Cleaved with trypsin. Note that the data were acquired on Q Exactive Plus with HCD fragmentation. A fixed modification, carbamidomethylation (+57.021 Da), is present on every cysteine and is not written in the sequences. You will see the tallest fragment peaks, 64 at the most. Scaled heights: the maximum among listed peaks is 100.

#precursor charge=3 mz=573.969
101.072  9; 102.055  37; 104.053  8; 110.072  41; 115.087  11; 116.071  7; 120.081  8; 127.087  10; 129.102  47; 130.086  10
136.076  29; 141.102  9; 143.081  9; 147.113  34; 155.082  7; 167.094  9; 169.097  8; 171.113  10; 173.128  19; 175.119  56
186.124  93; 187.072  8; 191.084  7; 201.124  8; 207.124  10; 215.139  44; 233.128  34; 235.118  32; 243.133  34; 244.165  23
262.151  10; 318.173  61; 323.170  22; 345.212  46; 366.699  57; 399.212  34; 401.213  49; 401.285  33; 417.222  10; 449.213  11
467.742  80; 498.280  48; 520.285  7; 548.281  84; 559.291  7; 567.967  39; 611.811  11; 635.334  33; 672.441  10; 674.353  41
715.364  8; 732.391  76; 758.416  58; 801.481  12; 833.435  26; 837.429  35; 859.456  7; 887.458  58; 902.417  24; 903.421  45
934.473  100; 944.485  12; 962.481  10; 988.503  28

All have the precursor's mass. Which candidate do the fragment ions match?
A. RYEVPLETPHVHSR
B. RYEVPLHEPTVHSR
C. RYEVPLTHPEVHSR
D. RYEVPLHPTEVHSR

The answer is A. b and y ions matched in the spectrum: 18 for A, 10 for B, 11 for C and 10 for D.

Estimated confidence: 99%
Fragment matches: 102.055 is E immonium, 110.072 is H immonium, 136.076 is Y immonium, 175.119 is y1, 207.124 is int(PH-CO), 215.139 is int(LE-CO), 235.118 is int(PH), 243.133 is int(LE), 262.151 is y2, 318.173 is y5++, 323.170 is b5++, 366.699 is y6++, 399.212 is y3, 417.222 is y7++, 449.213 is b3, 498.280 is y4, 520.285 is a4, 548.281 is b4, 567.967 is p-H2O+++, 611.811 is b10++, 635.334 is y5, 715.364 is y6-NH3, 732.391 is y6, 758.416 is b6, 833.435 is y7, 887.458 is b7, 944.485 is y8-H2O, 962.481 is y8, 988.503 is b8